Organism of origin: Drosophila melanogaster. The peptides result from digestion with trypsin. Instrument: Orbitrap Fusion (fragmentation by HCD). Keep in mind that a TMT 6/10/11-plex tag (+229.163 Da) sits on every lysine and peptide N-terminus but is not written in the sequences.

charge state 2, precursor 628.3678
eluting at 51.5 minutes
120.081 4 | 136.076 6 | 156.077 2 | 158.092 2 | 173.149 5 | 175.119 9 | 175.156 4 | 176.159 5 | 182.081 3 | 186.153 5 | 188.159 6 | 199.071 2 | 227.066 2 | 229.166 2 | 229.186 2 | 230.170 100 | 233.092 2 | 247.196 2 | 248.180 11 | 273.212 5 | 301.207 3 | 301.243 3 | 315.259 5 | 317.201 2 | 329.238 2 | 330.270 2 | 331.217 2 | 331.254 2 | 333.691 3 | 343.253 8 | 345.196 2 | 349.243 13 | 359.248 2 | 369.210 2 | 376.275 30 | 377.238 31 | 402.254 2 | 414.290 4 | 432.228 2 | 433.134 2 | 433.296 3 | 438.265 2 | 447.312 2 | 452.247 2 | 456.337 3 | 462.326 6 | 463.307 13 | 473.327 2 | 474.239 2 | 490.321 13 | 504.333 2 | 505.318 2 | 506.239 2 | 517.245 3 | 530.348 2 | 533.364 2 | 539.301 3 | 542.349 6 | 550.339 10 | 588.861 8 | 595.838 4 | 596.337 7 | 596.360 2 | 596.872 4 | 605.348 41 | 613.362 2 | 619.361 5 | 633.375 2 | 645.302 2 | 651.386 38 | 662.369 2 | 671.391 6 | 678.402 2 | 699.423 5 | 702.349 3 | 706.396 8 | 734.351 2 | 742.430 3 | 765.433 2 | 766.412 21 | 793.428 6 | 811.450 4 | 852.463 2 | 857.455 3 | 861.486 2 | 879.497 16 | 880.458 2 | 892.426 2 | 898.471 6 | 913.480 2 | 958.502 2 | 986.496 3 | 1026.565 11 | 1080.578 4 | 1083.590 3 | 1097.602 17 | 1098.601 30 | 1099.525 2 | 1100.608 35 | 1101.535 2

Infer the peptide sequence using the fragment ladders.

With a charge of 2+, the precursor at m/z 628.3678 amounts to 1254.721 Da as a neutral molecule.

The y series is read from the C-terminus and starts from water plus a proton (19.018):
y1 376.275: +357.257 = K(+229.16)
y2 463.307: +87.032 = S
y3 550.339: +87.032 = S
y4 651.386: +101.047 = T
y5 766.412: +115.026 = D
y6 879.497: +113.085 = L/I
From the final y ion to the full peptide (MH+): 376.23 = F with the terminal +229.16

b ladder as read from the N-terminus, with a proton (1.007) as the base:
b1 377.238: +376.231 = F with the terminal +229.16
b2 490.321: +113.083 = L/I
b3 605.348: +115.027 = D
b4 706.396: +101.048 = T
b5 793.428: +87.032 = S
b6 880.458: +87.030 = S
MH+ less water exceeds the last b ion by 357.26, corresponding to K(+229.16)

The matching peptide is FIDTSSK; 1254.723 Da is its calculated mass. Caveat: nothing in these steps tells L from I.

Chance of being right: 99%
What each peak is: 120.081: Imm-F, 230.170: intact tag, 349.243: a1, 359.248: y1-NH3, 376.275: y1, 377.238: b1, 462.326: a2, 463.307: y2, 490.321: b2, 550.339: y3, 605.348: b3, 619.361: parent-H2O++, 633.375: y4-H2O, 651.386: y4, 678.402: a4, 706.396: b4, 765.433: a5, 766.412: y5, 793.428: b5, 852.463: a6, 861.486: y6-H2O, 879.497: y6, 880.458: b6